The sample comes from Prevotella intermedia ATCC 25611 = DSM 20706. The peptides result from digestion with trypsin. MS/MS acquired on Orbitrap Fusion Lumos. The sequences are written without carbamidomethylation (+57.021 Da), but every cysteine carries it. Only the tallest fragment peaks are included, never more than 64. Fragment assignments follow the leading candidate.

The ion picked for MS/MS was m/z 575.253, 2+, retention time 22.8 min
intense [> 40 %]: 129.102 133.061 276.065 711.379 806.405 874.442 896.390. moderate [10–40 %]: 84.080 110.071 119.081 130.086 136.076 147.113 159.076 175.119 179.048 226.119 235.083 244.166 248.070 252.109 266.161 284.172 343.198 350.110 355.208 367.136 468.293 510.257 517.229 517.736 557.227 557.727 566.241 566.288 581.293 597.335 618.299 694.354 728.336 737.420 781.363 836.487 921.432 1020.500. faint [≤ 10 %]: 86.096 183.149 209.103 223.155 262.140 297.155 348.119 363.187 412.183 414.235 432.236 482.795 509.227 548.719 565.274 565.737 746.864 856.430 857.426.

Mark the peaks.
y1	147.113
y2	284.172
y3	355.208
y4	468.293
y5	597.335
y6	711.379
y7	874.442
y8++	517.736
b2	276.065
y1-H2O	129.102
y1-NH3	130.086
y2-H2O	266.161
y6-NH3	694.354
y7-H2O	856.430
y8-NH3++	509.227
a2	248.070
Imm-K-NH3	84.080
Imm-L/I	86.096
Imm-H	110.071
Imm-Y	136.076
y7-H2O iso1	857.426

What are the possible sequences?
1. DCYNELAHK | very high
Probable second peptide in the scan: KVDPQAFTDK, 2+, precursor 574.80. Ions: y2 262.140, b3 343.198, y3 363.187, y4 510.257, y5 581.293, y7 806.405, y8 921.432, y9 1020.500